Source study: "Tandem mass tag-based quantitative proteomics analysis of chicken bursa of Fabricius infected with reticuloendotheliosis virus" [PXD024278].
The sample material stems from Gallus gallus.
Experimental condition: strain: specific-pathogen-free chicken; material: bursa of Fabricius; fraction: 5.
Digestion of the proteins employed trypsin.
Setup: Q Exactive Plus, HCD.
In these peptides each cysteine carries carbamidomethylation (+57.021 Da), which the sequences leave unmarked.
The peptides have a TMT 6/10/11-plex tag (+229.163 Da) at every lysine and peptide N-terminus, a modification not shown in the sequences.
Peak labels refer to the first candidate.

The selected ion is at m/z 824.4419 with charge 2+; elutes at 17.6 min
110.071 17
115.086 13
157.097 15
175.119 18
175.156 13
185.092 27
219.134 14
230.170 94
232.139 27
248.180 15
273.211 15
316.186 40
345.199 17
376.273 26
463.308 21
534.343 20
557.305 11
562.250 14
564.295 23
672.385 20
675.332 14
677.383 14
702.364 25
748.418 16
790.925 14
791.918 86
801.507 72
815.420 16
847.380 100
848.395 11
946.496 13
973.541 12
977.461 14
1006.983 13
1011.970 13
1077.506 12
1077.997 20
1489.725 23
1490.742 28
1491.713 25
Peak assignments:
- y1 +K, 376.273
- y2 +S, 463.308
- y3 +A, 534.343
- y6 +PAV, 801.507
- y8 +GD, 973.541
- b1 +D, 345.199
- b3 +CG, 562.250
- b4 +I, 675.332
- b6 +GD, 847.380
- intact tag, 230.170
First choice: DCGIGDPAVASK, probability 99%
Calculated monoisotopic mass: 1646.8704 Da | Precursor mass error: -0.7 ppm | Cleavages seen: 7 of 11 | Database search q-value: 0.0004 | Residues the ladder does not order: C2-G3, G5-D6, P7-V9